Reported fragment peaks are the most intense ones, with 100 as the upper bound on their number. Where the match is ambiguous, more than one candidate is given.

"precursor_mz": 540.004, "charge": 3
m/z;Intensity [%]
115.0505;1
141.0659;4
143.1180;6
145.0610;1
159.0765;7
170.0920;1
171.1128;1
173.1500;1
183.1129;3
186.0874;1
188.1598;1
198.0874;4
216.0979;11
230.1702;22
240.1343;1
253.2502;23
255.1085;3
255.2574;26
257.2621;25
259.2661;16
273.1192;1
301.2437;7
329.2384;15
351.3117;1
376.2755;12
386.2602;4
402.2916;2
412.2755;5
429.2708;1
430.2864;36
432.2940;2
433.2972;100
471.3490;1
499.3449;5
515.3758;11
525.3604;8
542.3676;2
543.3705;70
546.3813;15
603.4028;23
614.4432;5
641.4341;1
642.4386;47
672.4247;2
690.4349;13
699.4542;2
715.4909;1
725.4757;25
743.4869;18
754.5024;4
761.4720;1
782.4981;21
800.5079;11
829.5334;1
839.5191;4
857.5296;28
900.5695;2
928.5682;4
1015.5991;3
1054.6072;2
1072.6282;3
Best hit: [TMT6plex]-VTIVTGGASGIGK[TMT6plex], 99%
Chemical formula: C66[13C]8H130N16[15N]2O21 | Monoisotopic mass: 1616.9867 Da | Explained intensity: 82% | Backbone bonds with an ion: 12 of 12 | Protein: Short-chain alcohol dehydrogenase (KIW84_012208, A0A9D5BH61) | Protein positions: 17-29 | Precursor neutral mass: 1616.990 Da
Peak assignments: 376.2755 y1, 433.2972 y2, 546.3813 y3, 603.4028 y4, 690.4349 y5, 761.4720 y6, 329.2384 b1, 430.2864 b2, 543.3705 b3, 642.4386 b4, 743.4869 b5, 800.5079 b6, 857.5296 b7, 928.5682 b8, 1015.5991 b9, 1072.6282 b10, 672.4247 y5-H2O, 412.2755 b2-H2O, 525.3604 b3-H2O, 725.4757 b5-H2O, 782.4981 b6-H2O, 839.5191 b7-H2O, 1054.6072 b10-H2O, 301.2437 a1, 402.2916 a2, 515.3758 a3, 614.4432 a4, 715.4909 a5, 829.5334 a7, 900.5695 a8, 115.0505 int. GG, 141.0659 int. TG-H2O, 143.1180 int. GI-CO, 145.0610 int. SG, 159.0765 int. TG, 171.1128 int. GI, 186.0874 int. GGA, 198.0874 int. TGG-H2O, 216.0979 int. TGG, 273.1192 int. GGAS, 230.1702 intact tag

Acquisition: The sample under study is from Lathyrus oleraceus subsp. oleraceus. Sample conditions: material: seed protein isolate. Digestion of the proteins employed trypsin. MS used: Q Exactive.